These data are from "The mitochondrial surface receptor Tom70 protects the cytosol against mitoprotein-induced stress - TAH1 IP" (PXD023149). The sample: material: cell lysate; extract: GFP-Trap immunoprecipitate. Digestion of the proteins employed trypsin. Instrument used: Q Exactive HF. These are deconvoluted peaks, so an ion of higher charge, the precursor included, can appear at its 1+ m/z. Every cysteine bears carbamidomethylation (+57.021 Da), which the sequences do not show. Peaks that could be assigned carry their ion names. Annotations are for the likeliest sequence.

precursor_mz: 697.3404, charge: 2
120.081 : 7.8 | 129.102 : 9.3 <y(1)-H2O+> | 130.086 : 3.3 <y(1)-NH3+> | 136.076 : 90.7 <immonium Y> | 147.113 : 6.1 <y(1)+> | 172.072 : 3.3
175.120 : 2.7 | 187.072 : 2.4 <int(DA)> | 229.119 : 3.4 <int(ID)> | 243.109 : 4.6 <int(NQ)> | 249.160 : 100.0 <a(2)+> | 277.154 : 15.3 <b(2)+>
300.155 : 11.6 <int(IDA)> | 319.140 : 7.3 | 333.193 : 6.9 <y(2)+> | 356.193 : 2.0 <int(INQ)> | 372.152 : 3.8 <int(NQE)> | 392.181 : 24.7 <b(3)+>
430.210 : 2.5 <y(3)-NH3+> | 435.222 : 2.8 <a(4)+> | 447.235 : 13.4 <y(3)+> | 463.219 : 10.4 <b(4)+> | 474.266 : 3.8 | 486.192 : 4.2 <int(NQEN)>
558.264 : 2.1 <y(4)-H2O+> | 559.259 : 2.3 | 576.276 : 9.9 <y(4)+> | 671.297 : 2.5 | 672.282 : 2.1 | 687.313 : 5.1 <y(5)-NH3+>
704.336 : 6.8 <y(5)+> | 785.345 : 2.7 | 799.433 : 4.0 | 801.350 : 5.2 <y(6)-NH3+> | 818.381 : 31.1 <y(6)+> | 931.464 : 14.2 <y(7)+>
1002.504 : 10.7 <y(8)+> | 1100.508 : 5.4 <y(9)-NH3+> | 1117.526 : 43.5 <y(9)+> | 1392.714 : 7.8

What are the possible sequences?
YIDAINQENWK
Conf.: 99%
Other possibilities: nothing close

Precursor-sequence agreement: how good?
We calculate m/z 697.3410, so the error is -0.8 ppm.

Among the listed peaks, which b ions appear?
b2, b3 and b4.

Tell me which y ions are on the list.
y1, y2, y3, y4, y5, y6, y7, y8 and y9.

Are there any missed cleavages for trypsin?
The peptide contains none.